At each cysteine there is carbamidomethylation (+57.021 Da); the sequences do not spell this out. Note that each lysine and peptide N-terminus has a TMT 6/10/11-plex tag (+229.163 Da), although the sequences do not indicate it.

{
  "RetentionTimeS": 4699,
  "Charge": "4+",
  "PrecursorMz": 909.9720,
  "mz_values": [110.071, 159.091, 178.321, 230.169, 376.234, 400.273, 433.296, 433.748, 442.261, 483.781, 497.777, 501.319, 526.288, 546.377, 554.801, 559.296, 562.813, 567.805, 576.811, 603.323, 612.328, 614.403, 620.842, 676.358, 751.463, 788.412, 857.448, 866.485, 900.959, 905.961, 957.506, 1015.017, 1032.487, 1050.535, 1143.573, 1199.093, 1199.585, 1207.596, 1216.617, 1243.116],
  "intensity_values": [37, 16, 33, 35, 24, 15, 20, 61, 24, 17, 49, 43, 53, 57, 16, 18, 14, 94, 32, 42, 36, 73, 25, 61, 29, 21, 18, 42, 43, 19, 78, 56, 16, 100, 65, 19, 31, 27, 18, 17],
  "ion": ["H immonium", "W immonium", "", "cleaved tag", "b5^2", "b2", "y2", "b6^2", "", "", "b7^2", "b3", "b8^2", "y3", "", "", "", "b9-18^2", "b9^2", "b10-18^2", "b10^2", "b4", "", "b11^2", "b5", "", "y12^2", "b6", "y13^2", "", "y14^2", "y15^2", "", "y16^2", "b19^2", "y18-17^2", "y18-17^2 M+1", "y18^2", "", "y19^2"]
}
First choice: AVTLHDQGTAQWADLSSQFYLREEDIGK [99%]
PTMs: only the fixed ones
Calculated mass: 3635.8626 Da
Precursor error: -1.0 ppm
Cleavages seen: 18 of 27
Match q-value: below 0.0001
Protein match: Ubiquitin-like modifier-activating enzyme 1 (UBA1, P22314)
Measured neutral mass: 3635.859 Da

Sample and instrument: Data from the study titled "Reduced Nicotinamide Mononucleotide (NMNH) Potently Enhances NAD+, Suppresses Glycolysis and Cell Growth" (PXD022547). Sample from Homo sapiens. Conditions of this sample: material: cultured cells. Digest: trypsin. Fragmentation: HCD; instrument: Orbitrap Fusion Lumos.